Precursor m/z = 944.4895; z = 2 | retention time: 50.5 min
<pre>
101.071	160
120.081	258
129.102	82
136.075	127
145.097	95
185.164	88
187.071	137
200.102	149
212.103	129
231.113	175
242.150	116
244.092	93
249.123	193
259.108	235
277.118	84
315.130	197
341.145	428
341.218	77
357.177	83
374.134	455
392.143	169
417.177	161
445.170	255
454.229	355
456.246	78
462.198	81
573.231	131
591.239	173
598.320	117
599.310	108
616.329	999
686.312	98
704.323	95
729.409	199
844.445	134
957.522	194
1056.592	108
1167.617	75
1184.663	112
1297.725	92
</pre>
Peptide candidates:
- EFDAQIQVLDIP[+15.9949]NEIK: 70%
Observed mass: 1886.964 Da
Annotation:
  616.33 y5
  729.41 y6
  844.45 y7
  957.52 y8
  1056.59 y9
  1184.66 y10
  1297.73 y11
  277.12 b2
  392.14 b3
  591.24 b5
  704.32 b6
  129.10 y1-H2O
  598.32 y5-H2O
  599.31 y5-NH3
  1167.62 y10-NH3
  259.11 b2-H2O
  374.13 b3-H2O
  445.17 b4-H2O
  573.23 b5-H2O
  686.31 b6-H2O
  249.12 a2
  187.07 int(DA)
  200.10 int(AQ)
  242.15 int(QI)
  244.09 int(NE)
  315.13 int(DAQ)
  341.22 int(IQV)
  357.18 int(NEI)
  456.25 int(QVLD)
  462.20 int(FDAQ)
  101.07 imm(Q)
  120.08 imm(F)

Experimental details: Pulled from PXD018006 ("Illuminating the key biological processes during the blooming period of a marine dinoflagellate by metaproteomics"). organism=Prorocentrum donghaiense. Recorded for this sample: material: cells (field phytoplankton); setting: coastal sea, dinoflagellate bloom area; extract: tryptic peptides, high-pH reversed-phase fraction. The digest was prepared with trypsin. Instrument used: Q Exactive HF. Fragmentation used: HCD.